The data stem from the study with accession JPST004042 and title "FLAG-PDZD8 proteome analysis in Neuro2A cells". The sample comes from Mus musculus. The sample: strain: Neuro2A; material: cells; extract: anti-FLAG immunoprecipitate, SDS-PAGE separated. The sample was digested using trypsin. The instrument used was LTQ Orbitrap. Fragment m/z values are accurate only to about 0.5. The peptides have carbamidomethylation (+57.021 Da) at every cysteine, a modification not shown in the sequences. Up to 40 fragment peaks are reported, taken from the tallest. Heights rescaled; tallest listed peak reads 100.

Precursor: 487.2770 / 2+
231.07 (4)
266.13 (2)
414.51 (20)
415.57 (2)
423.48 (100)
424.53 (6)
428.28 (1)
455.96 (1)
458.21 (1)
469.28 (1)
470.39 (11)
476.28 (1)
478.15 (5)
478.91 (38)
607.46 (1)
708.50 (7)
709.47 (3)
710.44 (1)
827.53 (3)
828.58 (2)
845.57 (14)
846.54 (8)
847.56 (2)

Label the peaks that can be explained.
708.50: y6 | 845.57: y7 | 423.48: y7^2 | 414.51: b7^2 or y7-H2O^2 | 709.47: y6+i | 846.54: y7+i

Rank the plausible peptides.
KHTLPSYK, 0.95

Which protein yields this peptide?
PDZ domain-containing protein 8 (Pdzd8, B9EJ80), residues 281 to 288.

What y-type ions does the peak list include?
y6 and y7.

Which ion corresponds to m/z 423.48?
What appears at m/z 423.48 is y7^2, namely the last 7 residues (HTLPSYK), charge 2+.

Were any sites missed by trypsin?
The chain stayed uncut after K1, which makes 1.